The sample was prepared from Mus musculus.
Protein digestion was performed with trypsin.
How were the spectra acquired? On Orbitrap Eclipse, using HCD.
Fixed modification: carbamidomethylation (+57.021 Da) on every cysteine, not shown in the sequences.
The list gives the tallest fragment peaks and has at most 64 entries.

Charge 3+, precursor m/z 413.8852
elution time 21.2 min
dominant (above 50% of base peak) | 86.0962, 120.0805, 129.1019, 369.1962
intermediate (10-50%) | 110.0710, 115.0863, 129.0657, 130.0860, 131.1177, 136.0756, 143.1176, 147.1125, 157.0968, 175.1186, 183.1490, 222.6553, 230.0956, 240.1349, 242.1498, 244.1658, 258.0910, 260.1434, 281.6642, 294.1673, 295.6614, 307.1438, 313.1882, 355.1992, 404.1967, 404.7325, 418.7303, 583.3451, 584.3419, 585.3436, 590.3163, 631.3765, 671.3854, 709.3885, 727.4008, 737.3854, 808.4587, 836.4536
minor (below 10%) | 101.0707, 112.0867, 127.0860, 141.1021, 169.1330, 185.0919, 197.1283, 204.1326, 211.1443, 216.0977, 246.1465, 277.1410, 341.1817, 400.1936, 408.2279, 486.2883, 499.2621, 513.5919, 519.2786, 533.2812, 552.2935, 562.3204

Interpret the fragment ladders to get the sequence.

At charge 3+, a precursor m/z of 413.8852 gives a neutral mass of 1238.634 Da.

y ladder, read from the C-terminal end, beginning with water plus a proton (19.018):
y1 147.1125: +128.0947 = K
y2 307.1438: +160.0313 = C(+57.02)
y3 404.1967: +97.0529 = P
Gap between the last y ion and the whole peptide (MH+): 835.44 = unidentified residues

Take a proton (1.007) as the start and read the b series from the N-terminus:
b2 294.1673: +293.1600 = possibly H + R
b4 519.2786: +225.1113 = possibly P + Q
b5 590.3163: +71.0377 = A
b6 737.3854: +147.0691 = F
b7 836.4536: +99.0682 = V
What is left from the last b ion to MH+ less water: 385.18 = unidentified residues

Partial sequence: <gap 293.1600><gap 225.1113>AFVPCK.

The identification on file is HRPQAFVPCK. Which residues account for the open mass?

293.1600 = HR (calculated 293.160)
225.1113 = PQ (calculated 225.111)
Calculated mass 1238.634 Da; observed 1238.634 Da.

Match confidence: 99%
Assigned peaks: 101.0707: Imm-Q; 110.0710: Imm-H; 112.0867: Imm-R-NH3; 120.0805: Imm-F; 129.1019: y1-H2O; 130.0860: y1-NH3; 147.1125: y1; 260.1434: b4++; 277.1410: b2-NH3; 294.1673: b2; 295.6614: b5++; 307.1438: y2; 369.1962: b6++; 404.1967: y3; 418.7303: b7++; 519.2786: b4; 562.3204: a5; 590.3163: b5; 709.3885: a6; 737.3854: b6; 808.4587: a7; 836.4536: b7